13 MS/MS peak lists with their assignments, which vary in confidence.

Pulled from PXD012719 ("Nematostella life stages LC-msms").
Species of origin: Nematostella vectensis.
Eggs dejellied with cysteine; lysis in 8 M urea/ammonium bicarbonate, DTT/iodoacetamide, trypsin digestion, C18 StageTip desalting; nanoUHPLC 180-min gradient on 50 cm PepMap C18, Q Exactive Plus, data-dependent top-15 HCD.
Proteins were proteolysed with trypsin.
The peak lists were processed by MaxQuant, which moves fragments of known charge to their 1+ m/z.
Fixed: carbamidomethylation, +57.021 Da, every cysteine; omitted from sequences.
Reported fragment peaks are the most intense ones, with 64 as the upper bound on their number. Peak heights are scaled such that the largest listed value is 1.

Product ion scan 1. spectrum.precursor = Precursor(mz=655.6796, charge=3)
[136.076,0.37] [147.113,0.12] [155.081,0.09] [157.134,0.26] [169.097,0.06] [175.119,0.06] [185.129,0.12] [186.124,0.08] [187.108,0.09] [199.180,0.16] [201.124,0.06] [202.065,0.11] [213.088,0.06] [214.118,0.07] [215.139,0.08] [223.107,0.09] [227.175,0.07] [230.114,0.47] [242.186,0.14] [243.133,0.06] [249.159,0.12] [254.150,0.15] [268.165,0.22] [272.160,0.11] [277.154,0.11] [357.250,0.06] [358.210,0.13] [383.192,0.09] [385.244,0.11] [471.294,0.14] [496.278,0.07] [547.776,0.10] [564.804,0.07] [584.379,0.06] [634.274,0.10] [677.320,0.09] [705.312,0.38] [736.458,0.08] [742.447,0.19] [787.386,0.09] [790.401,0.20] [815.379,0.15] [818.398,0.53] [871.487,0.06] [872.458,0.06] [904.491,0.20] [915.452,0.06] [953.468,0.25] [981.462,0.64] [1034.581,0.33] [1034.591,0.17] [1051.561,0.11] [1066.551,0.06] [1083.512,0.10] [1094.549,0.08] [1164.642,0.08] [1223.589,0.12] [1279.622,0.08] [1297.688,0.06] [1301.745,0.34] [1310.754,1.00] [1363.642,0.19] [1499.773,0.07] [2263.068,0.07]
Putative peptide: no confident match
Precursor neutral mass: 1964.017 Da

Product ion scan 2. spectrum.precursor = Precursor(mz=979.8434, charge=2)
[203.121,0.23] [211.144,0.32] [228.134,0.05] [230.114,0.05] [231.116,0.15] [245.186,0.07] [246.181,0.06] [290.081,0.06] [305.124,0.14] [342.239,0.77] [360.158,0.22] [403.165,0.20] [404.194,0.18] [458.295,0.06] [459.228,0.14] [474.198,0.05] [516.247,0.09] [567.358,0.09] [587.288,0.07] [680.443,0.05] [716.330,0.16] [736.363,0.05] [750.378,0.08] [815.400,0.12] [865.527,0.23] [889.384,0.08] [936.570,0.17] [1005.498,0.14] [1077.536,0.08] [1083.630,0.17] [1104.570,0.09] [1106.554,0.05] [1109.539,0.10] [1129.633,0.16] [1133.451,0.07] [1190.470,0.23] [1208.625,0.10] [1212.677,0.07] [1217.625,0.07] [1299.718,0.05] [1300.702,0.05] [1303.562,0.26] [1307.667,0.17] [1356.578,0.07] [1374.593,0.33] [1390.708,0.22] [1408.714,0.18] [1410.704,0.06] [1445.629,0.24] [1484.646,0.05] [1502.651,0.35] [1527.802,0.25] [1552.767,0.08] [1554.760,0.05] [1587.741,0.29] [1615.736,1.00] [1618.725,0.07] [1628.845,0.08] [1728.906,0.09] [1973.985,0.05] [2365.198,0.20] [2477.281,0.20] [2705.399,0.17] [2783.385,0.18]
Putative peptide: unknown
Precursor neutral mass: 1957.672 Da

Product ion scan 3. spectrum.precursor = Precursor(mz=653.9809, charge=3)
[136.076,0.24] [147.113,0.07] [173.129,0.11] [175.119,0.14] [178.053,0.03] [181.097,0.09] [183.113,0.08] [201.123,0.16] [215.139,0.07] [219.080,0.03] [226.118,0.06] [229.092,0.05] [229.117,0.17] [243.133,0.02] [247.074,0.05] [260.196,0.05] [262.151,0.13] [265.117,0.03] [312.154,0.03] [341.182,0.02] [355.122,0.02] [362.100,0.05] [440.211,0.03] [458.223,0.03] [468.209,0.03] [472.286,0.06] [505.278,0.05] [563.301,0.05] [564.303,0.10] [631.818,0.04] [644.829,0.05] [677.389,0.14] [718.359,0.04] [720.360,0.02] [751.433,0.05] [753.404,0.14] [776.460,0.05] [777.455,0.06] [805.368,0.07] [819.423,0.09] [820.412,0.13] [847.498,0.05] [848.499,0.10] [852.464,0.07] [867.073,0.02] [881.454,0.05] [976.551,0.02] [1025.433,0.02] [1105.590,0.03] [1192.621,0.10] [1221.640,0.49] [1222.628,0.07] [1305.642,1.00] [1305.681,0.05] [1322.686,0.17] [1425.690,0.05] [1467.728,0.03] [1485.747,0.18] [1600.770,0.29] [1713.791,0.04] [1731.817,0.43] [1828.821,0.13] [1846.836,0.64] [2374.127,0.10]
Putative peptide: unassigned
Precursor neutral mass: 1958.921 Da

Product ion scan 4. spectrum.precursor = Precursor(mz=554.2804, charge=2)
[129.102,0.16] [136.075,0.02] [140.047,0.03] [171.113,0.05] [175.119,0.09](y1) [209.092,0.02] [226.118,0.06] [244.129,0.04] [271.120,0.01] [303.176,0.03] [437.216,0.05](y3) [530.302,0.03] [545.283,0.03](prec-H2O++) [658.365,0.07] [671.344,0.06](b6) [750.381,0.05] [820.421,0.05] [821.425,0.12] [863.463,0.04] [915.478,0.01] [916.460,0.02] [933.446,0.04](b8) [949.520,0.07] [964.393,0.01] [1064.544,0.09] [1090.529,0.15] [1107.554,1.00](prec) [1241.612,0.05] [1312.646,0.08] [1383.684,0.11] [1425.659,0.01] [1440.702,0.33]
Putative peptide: RATLNDFDR (25%)
Precursor neutral mass: 1106.546 Da

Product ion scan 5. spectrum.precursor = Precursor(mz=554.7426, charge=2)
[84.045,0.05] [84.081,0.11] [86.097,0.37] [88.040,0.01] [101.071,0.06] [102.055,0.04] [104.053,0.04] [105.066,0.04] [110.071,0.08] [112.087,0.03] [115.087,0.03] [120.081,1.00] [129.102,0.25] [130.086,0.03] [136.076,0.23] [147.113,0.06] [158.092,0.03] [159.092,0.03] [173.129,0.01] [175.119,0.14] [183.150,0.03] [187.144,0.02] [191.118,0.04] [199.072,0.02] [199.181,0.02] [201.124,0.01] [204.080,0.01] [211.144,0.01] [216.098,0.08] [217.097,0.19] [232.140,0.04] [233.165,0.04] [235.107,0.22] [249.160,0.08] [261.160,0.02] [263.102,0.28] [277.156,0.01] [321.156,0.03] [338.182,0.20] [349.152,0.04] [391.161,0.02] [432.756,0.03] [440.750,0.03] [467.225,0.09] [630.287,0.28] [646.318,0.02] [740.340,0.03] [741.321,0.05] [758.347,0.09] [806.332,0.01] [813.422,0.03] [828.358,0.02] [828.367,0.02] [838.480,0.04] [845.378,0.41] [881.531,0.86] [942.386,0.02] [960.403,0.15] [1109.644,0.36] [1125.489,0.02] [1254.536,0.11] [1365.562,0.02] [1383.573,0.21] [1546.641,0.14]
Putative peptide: unknown
Precursor neutral mass: 1107.471 Da

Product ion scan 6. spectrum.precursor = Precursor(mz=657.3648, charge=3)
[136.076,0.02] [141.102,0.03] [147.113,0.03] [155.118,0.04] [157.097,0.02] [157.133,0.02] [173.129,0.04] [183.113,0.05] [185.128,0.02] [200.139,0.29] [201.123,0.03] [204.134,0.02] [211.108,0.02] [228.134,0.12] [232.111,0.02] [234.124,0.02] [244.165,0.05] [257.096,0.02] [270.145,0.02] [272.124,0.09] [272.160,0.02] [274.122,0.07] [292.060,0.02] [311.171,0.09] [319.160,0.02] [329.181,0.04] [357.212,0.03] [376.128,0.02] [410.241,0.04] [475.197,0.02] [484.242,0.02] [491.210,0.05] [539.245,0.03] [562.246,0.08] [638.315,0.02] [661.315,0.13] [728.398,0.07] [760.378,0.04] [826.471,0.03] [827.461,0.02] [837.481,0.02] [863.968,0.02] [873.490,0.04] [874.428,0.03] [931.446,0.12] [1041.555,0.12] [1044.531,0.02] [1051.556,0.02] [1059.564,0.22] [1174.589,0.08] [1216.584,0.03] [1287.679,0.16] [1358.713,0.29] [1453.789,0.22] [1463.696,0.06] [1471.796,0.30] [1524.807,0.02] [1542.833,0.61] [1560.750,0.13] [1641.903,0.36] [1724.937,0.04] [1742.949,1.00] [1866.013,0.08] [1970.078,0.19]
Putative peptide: not identified
Precursor neutral mass: 1969.073 Da

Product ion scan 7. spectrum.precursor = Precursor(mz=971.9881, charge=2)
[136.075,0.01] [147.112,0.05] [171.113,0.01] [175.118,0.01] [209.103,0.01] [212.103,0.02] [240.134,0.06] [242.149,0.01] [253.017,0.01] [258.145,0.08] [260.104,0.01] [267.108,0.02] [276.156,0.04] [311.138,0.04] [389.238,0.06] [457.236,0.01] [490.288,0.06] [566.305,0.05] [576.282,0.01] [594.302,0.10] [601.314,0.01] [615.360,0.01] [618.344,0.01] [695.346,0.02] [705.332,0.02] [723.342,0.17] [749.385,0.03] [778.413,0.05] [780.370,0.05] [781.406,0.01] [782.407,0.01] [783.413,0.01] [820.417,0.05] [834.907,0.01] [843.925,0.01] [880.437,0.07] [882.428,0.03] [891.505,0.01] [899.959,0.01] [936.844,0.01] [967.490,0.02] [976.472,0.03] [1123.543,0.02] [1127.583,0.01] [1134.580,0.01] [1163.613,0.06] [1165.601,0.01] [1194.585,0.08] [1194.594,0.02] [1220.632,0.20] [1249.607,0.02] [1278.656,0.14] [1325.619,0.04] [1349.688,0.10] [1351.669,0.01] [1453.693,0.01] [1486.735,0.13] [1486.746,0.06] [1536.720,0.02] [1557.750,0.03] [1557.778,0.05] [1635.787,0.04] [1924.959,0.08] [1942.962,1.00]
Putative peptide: unidentified
Precursor neutral mass: 1941.962 Da

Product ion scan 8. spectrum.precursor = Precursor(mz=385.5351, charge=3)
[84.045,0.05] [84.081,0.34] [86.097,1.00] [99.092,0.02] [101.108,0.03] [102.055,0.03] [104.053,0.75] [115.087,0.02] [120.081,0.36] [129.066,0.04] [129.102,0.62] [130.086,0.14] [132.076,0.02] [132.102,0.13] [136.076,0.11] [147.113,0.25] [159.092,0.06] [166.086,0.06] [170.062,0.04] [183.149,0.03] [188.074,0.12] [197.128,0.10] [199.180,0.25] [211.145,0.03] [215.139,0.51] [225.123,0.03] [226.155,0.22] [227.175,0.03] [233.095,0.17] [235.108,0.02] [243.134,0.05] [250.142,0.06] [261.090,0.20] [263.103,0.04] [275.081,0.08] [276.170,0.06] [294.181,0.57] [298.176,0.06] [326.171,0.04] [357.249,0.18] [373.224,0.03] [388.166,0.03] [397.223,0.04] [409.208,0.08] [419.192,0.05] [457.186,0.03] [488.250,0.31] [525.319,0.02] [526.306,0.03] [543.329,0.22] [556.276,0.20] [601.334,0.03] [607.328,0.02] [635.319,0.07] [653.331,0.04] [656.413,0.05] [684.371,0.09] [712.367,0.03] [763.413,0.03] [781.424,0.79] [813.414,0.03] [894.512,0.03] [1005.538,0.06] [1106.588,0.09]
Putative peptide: not identified
Precursor neutral mass: 1153.583 Da

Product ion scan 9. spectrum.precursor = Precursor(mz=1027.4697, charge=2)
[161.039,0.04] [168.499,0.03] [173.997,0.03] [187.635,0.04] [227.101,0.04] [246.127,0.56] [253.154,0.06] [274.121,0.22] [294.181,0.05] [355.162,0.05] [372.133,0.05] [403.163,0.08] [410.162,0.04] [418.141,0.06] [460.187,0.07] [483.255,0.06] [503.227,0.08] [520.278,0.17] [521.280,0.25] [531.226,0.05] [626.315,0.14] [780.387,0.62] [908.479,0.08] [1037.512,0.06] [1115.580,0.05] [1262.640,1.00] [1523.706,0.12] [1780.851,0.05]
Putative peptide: no peptide assigned
Precursor neutral mass: 2052.925 Da

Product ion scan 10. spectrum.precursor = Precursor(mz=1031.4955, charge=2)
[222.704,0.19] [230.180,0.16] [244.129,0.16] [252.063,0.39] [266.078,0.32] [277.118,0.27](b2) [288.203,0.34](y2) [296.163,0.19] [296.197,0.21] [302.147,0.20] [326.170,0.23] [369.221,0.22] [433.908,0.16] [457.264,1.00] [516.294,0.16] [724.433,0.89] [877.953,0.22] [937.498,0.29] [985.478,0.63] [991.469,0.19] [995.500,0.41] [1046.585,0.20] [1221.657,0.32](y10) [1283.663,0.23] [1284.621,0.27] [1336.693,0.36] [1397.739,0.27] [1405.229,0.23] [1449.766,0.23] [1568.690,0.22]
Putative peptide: FEFTDSGGTEYKSEVPLR (50%)
Precursor neutral mass: 2060.976 Da

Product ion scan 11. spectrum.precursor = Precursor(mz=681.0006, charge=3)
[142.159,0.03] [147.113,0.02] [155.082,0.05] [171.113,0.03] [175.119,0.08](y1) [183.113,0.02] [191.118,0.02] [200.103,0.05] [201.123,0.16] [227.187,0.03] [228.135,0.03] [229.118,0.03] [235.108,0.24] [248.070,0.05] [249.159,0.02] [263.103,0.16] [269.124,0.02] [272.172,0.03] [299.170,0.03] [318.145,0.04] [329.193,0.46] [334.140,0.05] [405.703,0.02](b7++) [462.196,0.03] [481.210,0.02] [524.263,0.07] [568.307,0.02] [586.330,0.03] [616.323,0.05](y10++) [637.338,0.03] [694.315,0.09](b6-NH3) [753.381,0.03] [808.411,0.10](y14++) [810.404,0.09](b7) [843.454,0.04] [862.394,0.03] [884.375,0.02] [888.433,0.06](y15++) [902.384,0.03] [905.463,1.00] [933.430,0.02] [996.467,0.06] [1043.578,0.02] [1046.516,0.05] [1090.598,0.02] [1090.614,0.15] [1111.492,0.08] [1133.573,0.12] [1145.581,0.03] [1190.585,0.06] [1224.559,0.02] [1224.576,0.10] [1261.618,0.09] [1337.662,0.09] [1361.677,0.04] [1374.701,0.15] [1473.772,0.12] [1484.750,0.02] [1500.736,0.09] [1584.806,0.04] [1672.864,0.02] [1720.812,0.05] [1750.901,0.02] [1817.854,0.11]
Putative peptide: HKCADVVNTEQNTVRNR (40%)
Precursor neutral mass: 2039.980 Da

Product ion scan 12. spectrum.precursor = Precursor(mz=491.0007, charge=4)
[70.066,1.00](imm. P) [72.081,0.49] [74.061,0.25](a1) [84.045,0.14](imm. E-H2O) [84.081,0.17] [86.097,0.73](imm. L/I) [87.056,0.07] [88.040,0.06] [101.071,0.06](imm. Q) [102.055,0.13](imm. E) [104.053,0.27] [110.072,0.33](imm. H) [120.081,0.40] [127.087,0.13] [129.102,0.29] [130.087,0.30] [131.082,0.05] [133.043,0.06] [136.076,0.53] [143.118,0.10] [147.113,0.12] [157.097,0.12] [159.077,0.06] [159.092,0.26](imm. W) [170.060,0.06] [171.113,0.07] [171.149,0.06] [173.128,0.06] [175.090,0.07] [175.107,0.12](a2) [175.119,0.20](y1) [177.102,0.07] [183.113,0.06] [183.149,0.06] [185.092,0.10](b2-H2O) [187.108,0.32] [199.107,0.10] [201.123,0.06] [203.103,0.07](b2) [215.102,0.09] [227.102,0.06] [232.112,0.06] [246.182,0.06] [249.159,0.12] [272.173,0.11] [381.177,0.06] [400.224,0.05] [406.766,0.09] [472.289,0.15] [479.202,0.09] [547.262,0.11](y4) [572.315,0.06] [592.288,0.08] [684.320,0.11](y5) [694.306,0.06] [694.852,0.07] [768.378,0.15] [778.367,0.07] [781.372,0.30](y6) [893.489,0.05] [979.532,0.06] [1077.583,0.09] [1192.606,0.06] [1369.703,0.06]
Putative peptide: TTAWERPQPLPHGWER (80%)
Precursor neutral mass: 1959.974 Da

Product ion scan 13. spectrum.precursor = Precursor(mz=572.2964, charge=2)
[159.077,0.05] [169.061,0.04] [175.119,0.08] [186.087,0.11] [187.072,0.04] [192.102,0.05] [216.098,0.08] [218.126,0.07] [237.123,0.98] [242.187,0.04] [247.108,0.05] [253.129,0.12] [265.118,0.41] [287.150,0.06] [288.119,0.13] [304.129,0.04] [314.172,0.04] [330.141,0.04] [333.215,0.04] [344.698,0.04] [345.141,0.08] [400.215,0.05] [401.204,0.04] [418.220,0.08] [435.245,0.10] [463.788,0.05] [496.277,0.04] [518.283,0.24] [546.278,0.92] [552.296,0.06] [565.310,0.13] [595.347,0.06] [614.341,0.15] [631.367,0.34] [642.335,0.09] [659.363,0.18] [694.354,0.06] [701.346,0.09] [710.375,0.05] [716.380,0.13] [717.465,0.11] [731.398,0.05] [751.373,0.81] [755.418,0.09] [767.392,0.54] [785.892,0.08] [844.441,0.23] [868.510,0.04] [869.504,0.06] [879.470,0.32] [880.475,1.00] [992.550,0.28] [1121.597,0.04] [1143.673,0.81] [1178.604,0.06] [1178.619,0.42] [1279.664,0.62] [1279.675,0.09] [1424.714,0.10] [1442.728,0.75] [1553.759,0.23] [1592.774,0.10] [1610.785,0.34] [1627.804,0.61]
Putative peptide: no reliable match
Precursor neutral mass: 1142.578 Da